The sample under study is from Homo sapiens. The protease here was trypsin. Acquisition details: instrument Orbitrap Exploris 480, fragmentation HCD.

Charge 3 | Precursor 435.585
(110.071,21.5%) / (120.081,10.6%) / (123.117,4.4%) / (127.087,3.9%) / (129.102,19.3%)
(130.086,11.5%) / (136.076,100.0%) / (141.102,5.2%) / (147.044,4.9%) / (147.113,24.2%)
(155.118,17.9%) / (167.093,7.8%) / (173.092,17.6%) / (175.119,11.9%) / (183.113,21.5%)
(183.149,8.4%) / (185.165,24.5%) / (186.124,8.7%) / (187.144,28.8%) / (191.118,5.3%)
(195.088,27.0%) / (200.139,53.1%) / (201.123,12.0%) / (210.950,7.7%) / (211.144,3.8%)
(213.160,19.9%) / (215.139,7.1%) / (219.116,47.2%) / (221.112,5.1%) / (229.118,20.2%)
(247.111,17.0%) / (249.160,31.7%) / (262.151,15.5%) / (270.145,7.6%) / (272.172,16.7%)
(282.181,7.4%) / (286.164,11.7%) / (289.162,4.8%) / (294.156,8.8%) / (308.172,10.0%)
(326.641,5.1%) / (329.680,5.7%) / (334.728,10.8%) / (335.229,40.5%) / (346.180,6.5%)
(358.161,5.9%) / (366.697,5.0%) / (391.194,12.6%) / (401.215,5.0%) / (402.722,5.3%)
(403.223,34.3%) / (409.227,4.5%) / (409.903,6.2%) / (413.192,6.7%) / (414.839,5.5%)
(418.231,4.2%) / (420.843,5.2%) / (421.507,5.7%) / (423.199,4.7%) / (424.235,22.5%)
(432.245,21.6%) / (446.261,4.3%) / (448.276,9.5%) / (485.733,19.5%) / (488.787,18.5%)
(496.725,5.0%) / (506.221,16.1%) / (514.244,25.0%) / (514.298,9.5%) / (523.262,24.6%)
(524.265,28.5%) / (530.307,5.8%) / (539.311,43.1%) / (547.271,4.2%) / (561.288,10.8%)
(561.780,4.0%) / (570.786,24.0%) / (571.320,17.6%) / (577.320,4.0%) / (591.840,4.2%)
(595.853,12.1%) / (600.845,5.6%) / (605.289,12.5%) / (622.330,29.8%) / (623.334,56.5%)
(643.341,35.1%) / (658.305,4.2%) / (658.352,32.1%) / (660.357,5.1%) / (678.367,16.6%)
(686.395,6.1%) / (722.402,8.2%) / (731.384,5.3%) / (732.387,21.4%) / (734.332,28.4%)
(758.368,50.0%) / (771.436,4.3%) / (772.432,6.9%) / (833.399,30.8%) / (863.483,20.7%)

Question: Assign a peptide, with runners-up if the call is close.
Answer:
  NLTIK(+57.02)TESTLK [90%]

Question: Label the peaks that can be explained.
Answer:
y1-18: 129.10
y1-17: 130.09
y1: 147.11
a2: 200.14
y5^2+: 289.16
y7^2+: 432.25
y4: 448.28
y8^2+: 488.79
y9-18^2+: 530.31
y9^2+: 539.31
y5: 577.32
y10^2+: 595.85
y6-18: 660.36
y6: 678.37
y7: 863.48

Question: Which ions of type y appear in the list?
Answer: y1, y4, y5, y6, y7, y8, y9 and y10.